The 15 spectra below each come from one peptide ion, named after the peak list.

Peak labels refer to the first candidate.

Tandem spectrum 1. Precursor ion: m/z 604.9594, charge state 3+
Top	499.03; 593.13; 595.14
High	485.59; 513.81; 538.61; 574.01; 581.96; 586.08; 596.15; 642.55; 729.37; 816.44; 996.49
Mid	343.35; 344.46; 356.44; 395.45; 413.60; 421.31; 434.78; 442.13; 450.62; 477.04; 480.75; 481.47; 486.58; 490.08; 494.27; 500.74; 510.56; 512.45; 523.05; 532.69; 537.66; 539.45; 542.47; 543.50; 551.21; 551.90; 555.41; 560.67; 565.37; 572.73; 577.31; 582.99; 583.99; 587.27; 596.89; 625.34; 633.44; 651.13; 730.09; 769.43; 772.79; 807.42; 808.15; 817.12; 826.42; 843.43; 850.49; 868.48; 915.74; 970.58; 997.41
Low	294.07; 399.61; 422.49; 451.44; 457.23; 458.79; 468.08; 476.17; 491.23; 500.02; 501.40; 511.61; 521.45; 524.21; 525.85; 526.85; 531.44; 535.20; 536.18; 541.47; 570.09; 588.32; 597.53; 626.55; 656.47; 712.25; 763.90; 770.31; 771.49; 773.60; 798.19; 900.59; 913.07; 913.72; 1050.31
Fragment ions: b11²⁺ at 581.96 | y12²⁺ at 729.37 | y14³⁺ at 538.61 | b5 at 512.45 | y14²⁺ at 807.42 | b5-H2O at 494.27 | y5 or y11²⁺ at 651.13
Proposed peptide: AKVGRM(+15.99)PDGSFYPEDK (0.85) or something else (0.15)

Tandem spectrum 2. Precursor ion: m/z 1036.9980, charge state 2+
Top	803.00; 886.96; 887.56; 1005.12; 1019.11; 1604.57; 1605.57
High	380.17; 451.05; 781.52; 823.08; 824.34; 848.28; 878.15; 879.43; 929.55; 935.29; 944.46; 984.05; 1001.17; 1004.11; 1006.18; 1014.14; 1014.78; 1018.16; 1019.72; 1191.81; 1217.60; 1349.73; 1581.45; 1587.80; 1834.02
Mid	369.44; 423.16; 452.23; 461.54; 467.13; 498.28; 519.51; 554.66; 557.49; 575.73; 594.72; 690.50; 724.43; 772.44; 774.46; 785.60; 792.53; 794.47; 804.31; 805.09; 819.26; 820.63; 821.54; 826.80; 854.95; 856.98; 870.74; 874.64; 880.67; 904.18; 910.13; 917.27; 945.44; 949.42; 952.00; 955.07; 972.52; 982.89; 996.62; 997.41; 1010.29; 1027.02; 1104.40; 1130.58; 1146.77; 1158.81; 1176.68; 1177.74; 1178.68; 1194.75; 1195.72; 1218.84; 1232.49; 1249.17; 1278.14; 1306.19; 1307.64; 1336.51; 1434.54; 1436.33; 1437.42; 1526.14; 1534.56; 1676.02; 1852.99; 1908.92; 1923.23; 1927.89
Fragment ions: y16 at 1604.57 | y16²⁺ at 803.00 | y16 13C at 1605.57 | y18²⁺ at 886.96 | y18-H2O²⁺ at 878.15 | y9 at 879.43 | y13 at 1349.73 | y12-H2O at 1217.60 | b5-H2O at 451.05 | b4-H2O at 380.17 | y16-NH3 at 1587.80 | b15-NH3 at 1434.54 | b8 at 724.43 | y8 at 792.53 | y8-H2O at 774.46 | b20-H2O at 1908.92 | b19-NH3 at 1852.99 | y20²⁺ at 972.52 | y17 at 1676.02
Proposed peptide: EGNPAPASNDQISGLM(+15.99)GTLGK (0.90)

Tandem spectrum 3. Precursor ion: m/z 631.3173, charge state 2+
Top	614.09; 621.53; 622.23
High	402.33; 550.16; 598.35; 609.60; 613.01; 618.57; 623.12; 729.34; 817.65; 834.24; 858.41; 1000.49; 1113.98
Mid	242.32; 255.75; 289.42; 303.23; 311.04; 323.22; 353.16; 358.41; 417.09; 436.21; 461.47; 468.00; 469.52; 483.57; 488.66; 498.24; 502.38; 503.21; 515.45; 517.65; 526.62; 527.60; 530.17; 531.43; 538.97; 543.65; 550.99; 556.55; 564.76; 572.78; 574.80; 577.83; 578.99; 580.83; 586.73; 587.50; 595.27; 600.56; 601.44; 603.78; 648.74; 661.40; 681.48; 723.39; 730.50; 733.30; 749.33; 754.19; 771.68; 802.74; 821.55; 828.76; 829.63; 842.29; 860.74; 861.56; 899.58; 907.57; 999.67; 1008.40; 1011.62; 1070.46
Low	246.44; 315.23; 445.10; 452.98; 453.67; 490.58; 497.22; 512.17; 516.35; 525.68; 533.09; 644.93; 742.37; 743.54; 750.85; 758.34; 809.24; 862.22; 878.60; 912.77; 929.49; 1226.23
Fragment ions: precursor-H2O²⁺ at 622.23 | y3 at 402.33 | y9 at 1000.49 | y7 at 858.41 | y6 at 729.34 | b8-H2O at 842.29 | y5 at 601.44 | y2 at 289.42 | b6 at 661.40 | y4 at 530.17 | b10-NH3 at 1070.46 | y6 13C at 730.50 | y8 at 929.49 | b3-H2O at 315.23
Proposed peptide: FNAAEQAQLNR (0.99)

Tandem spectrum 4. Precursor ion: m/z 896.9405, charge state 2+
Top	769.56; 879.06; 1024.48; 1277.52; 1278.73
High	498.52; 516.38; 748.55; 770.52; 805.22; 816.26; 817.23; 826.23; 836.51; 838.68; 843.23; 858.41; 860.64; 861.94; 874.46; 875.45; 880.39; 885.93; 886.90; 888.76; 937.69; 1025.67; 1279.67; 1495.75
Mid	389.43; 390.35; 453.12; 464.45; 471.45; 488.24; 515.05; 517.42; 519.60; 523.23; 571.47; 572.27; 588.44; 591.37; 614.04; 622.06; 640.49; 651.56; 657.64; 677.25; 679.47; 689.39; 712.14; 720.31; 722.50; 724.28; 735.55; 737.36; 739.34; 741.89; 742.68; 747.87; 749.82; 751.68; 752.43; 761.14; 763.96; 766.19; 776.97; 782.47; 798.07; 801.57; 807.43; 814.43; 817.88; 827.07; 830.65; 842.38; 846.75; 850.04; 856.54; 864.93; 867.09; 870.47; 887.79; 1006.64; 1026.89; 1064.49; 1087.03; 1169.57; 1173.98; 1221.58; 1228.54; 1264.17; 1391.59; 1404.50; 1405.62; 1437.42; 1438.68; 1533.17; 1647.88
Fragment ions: y9 at 1024.48 | y12 at 1277.52 | b9 at 769.56 | y7 at 836.51 | y16²⁺ at 826.23 | b6 at 516.38 | b9 13C at 770.52 | y9 13C at 1025.67 | y8 at 937.69 | b10 at 856.54 | y5-NH3 at 571.47 | y5 at 588.44 | y6 at 735.55 | b9-NH3 at 752.43 | y3 at 389.43 | a6 at 488.24 | y9-H2O at 1006.64
Proposed peptide: AAGVGC(+57.02)PGVSTTFAQQNK (0.99)

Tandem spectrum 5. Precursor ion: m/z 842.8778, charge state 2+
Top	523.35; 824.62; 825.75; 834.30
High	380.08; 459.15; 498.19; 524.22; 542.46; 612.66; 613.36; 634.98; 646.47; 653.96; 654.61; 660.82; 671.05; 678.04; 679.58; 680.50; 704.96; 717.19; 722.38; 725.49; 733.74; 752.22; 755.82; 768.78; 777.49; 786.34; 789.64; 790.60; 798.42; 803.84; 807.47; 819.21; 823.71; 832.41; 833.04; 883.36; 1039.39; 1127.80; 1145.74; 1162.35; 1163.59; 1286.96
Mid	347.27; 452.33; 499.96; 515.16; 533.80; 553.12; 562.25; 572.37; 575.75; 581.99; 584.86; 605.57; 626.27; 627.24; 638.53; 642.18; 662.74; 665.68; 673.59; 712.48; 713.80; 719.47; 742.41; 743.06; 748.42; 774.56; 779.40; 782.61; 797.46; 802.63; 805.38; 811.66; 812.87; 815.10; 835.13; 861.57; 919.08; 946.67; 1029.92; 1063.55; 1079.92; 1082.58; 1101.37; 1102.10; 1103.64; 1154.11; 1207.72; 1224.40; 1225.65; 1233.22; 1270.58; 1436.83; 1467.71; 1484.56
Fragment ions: y7 at 824.62 | precursor-H2O²⁺ at 834.30 | y5 at 523.35 | y15²⁺ at 786.34 | b11 at 1162.35 | b7 at 646.47 | y5 13C at 524.22 | y7-NH3 at 807.47 | b9 at 861.57 | y6 at 638.53 | b14 at 1467.71 | y4 at 452.33
Proposed peptide: NSGSDANSKWDAAYAK (0.99)

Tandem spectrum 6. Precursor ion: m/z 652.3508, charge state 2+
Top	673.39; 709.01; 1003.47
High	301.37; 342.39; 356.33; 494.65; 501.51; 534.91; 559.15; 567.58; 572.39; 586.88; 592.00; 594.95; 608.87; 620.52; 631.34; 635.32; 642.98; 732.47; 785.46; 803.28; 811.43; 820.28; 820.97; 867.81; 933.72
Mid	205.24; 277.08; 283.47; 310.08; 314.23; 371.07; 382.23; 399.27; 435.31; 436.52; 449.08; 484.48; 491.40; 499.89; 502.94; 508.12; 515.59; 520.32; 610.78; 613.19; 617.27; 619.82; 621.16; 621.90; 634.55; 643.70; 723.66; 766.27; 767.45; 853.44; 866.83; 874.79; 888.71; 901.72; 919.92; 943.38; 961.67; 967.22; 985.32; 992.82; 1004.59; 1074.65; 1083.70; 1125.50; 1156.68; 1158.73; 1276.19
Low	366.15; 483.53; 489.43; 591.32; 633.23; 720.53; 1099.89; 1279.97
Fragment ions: b10 at 1003.47 | y7 at 673.39 | y6 at 572.39 | y8 at 820.28 | b8-H2O at 785.46 | y3 at 301.37 | b6 at 631.34 | y11²⁺ at 567.58 | y9 at 933.72 | b8 or y8-NH3 at 803.28 | b7 at 732.47 | y5 at 501.51 | y10²⁺ at 502.94 | b5 at 484.48 | b4 at 371.07
Proposed peptide: GLEALFTAAEGPK (0.99)

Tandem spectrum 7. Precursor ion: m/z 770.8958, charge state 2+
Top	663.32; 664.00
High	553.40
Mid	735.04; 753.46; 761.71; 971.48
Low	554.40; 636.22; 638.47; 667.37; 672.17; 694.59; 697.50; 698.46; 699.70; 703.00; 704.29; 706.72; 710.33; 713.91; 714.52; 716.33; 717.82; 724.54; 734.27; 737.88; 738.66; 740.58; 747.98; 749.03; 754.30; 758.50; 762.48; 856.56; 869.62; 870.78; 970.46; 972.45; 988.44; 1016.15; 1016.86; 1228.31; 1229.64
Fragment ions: y12²⁺ at 663.32 | y5 at 553.40 | precursor-H2O²⁺ at 761.71 | b9-NH3 at 971.48 | b9 at 988.44 | y8 at 869.62 | y5 13C at 554.40 | b6 at 672.17 | b9-NH3 13C at 972.45 | y8 13C at 870.78
Proposed peptide: NTPPDFTTNPPALR (0.99)

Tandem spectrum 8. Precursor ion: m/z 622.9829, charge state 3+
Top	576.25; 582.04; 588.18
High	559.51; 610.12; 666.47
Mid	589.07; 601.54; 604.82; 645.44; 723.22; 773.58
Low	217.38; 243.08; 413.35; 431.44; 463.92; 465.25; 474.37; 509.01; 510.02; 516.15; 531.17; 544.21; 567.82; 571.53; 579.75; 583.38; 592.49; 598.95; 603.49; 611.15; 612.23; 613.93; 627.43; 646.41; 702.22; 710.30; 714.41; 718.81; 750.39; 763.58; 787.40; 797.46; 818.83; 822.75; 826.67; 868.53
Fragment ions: b5-NH3 at 588.18 | y12²⁺ at 582.04 | y6 at 666.47 | y17-H2O³⁺ at 559.51 | b7-H2O at 773.58 | b12²⁺ at 601.54 | b5-NH3 13C at 589.07 | b10²⁺ at 509.01 | b11²⁺ at 544.21
Proposed peptide: (+42.01)-MSSTRVSPGAANTTAVFK (0.90)

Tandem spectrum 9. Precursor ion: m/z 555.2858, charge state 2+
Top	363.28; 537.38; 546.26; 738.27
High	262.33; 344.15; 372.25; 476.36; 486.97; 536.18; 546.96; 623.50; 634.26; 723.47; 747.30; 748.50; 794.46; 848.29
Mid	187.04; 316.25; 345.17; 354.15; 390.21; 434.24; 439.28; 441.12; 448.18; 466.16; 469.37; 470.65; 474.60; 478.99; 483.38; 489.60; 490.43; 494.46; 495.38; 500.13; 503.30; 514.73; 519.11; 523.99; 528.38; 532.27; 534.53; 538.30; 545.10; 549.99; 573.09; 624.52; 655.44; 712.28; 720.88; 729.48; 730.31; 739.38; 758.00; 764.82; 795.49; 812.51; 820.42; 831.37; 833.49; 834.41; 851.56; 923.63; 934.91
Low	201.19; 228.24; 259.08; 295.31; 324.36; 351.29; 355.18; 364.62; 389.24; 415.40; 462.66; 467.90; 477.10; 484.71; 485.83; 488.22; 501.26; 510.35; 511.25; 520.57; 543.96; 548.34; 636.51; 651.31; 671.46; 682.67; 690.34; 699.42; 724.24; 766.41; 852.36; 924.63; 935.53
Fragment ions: y6 at 738.27 | precursor-H2O²⁺ at 546.26 | y3 at 363.28 | y5 at 623.50 | b8 at 848.29 | b4 at 372.25 | y4 at 476.36 | b7 at 747.30 | a4 at 344.15 | y2 at 262.33 | b6 at 634.26 | b7 13C at 748.50 | y5 13C at 624.52 | y6 13C at 739.38 | y7 at 851.56 | y8²⁺ at 483.38 | b7-H2O at 729.48 | b5-H2O at 469.37 | b4-H2O at 354.15 | y7-H2O at 833.49 | y7 13C at 852.36 | b3 at 259.08 | b9 at 935.53
Proposed peptide: GSNLDFITSR (0.99)

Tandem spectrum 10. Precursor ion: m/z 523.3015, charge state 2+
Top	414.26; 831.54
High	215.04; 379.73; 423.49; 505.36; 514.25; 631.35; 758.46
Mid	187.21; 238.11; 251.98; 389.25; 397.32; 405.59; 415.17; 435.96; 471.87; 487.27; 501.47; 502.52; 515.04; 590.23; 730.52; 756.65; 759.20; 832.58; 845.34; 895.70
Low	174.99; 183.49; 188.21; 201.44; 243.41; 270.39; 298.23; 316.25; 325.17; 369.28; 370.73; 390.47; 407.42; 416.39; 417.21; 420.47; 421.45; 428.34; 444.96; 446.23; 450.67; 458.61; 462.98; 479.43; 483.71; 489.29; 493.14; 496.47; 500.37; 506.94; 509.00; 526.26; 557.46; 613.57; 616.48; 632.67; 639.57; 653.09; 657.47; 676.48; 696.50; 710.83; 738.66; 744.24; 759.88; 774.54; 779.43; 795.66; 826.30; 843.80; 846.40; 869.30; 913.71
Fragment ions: y7 at 831.54 | precursor-H2O²⁺ at 514.25 | y5 at 631.35 | b2 at 215.04 | y6 at 730.52 | a2 at 187.21 | b4-H2O at 397.32 | y7 13C at 832.58 | b7 at 756.65 | y3 at 389.25 | b3 at 316.25 | b3-H2O at 298.23
Proposed peptide: TITVEIVDR (0.99)

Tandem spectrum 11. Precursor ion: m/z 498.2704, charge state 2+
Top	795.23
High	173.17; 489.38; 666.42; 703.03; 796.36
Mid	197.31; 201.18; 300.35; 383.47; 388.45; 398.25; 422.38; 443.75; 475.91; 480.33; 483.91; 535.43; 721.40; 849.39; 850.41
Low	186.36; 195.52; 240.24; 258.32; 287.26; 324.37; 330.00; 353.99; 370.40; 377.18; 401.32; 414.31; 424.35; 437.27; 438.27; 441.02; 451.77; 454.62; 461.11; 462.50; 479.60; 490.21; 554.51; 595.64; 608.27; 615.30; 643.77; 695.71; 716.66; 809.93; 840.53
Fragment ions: y6 at 795.23 | precursor-H2O²⁺ at 489.38 | y5 at 666.42 | a2 at 173.17 | y6 13C at 796.36 | b7 at 849.39 | y6²⁺ at 398.25 | b6 at 721.40 | y4 at 535.43 | b7 13C at 850.41 | b2 at 201.18 | y3 at 388.45 | b4 at 461.11 | b5 at 608.27
Proposed peptide: SLEMFIQK (0.99)

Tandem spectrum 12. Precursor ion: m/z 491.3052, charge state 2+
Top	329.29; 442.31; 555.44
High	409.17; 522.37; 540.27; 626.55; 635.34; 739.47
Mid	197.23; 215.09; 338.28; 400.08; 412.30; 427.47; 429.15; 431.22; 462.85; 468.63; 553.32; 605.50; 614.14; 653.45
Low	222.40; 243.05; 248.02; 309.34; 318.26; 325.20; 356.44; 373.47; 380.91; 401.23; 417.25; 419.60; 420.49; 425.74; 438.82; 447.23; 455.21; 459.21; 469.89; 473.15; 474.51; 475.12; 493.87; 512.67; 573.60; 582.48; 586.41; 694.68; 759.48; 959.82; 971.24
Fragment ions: y3 at 329.29 | y4 at 442.31 | y5 at 555.44 | b5-H2O at 522.37 | y7 at 739.47 | y6 at 626.55 | b5 at 540.27 | b4-H2O at 409.17 | b4 at 427.47 | a2 or y2-NH3 at 215.09 | b6 at 653.45 | b3-H2O at 338.28 | b3 at 356.44 | b2 at 243.05
Proposed peptide: EILAIIPGR (0.99)

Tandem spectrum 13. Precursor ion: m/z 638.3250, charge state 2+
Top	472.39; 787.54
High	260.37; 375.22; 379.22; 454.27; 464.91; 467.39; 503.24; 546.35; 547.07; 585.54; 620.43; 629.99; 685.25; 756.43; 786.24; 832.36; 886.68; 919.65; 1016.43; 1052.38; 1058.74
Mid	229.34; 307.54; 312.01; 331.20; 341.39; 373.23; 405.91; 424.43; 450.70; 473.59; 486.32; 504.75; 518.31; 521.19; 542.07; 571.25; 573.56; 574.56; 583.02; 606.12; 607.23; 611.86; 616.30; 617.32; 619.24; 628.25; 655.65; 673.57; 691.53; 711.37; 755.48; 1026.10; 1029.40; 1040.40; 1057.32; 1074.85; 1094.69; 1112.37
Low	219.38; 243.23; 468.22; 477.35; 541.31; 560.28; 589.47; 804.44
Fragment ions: y4 at 472.39 | b8-NH3 at 787.54 | b5-H2O at 503.24 | y5 at 585.54 | y3 at 375.22 | y8 at 886.68 | b10 at 1016.43 | y2 at 260.37 | b5 at 521.19 | b6-H2O at 616.30 | b7 at 691.53 | y4 13C at 473.59 | y7 at 755.48 | b4-NH3 at 373.23 | y2-NH3 at 243.23 | b2 at 219.38 | b8 at 804.44
Proposed peptide: SMGNMIGLPDLK (0.99)

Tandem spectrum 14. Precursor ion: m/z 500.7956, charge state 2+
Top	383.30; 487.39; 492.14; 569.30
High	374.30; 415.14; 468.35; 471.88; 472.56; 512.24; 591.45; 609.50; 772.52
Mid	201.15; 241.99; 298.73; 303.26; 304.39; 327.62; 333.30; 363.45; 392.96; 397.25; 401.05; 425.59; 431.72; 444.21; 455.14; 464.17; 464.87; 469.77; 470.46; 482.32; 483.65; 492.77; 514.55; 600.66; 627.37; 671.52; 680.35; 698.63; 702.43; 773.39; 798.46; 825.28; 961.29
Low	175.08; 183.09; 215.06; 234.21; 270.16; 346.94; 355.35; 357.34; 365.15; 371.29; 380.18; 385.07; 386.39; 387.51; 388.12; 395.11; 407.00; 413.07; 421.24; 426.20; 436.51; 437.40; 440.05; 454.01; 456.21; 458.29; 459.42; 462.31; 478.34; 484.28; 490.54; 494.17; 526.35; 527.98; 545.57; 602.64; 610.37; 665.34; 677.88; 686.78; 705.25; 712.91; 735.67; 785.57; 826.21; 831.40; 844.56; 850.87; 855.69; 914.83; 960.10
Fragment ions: y4 at 487.39 | precursor-H2O²⁺ at 492.14 | b4-H2O at 383.30 | y3 at 374.30 | b6-H2O at 609.50 | y7 at 772.52 | b6 at 627.37 | y7 13C at 773.39 | y2 at 303.26 | a2 at 201.15 | y6 at 671.52 | y3-NH3 at 357.34 | b6-H2O 13C at 610.37
Proposed peptide: EVTAILAQR (0.99)

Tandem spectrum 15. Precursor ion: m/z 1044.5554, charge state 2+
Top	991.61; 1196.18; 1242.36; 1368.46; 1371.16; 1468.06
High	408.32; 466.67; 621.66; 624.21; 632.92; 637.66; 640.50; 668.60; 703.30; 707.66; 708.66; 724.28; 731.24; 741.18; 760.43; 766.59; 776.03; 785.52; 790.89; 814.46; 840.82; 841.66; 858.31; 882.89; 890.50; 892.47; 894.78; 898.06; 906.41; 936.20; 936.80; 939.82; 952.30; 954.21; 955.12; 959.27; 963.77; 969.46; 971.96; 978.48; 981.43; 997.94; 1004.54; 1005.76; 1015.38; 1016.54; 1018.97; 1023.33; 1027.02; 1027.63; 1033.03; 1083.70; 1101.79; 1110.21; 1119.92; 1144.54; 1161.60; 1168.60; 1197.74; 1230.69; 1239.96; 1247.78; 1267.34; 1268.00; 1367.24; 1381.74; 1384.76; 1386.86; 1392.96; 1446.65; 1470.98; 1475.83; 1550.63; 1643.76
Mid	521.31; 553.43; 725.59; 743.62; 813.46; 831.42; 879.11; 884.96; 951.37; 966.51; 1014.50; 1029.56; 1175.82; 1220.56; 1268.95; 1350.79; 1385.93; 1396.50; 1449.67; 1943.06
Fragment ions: b13 at 1368.46 | y12 at 1384.76 | b9 at 969.46 | y9 at 1005.76 | y10 at 1119.92 | y8 at 892.47 | y11 at 1247.78 | b9-NH3 at 952.30 | b15-H2O at 1550.63 | b14-H2O at 1449.67 | a8 at 813.46 | b9-H2O at 951.37 | y12 13C at 1385.93
Proposed peptide: ASTDESLHQNIATVTFIIK (0.99)

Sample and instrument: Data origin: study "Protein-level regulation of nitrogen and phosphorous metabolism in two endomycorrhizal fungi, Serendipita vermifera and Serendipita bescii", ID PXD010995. Organism of origin: Serendipita vermifera MAFF 305830. Fungal material lysed in SDS buffer, proteins TCA-precipitated, denatured, reduced and trypsin-digested; peptides analysed by two-dimensional LC-MS/MS on an LTQ Orbitrap. Protease for the digest: trypsin. The fragment scans are low resolution (about ±0.5 m/z).